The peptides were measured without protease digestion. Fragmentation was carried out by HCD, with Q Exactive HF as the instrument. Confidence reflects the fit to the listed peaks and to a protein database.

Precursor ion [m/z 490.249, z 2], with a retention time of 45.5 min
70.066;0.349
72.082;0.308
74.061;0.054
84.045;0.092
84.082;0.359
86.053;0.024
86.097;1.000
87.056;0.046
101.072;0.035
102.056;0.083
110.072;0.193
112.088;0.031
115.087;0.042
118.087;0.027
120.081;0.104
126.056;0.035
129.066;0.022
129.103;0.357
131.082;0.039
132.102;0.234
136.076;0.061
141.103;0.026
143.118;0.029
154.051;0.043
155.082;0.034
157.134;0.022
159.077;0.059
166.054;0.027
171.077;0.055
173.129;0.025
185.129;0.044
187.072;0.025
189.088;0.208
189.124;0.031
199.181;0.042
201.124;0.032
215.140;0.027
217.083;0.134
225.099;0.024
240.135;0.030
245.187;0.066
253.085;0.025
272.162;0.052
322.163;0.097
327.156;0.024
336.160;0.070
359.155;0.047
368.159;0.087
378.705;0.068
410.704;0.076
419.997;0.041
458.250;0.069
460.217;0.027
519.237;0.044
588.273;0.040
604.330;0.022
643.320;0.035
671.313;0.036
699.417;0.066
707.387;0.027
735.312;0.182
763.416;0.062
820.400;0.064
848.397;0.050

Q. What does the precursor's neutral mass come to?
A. By the relation M = (m/z − 1.00728) × 2, M is 978.483 Da.

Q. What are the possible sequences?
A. {"SESRAGM[+15.9949]LL": "99%"}

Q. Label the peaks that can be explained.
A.
* 84.045 = imm. E-H2O
* 86.097 = imm. L/I
* 102.056 = imm. E
* 112.088 = imm. R-NH3
* 132.102 = y1
* 189.088 = a2
* 217.083 = b2
* 245.187 = y2
* 359.155 = b7-H2O++
* 368.159 = b7++
* 458.250 = parent-CH4SO++
* 460.217 = b4
* 588.273 = b6
* 671.313 = b7-CH4SO
* 699.417 = y7-CH4SO
* 735.312 = b7
* 763.416 = y7
* 820.400 = a8
* 848.397 = b8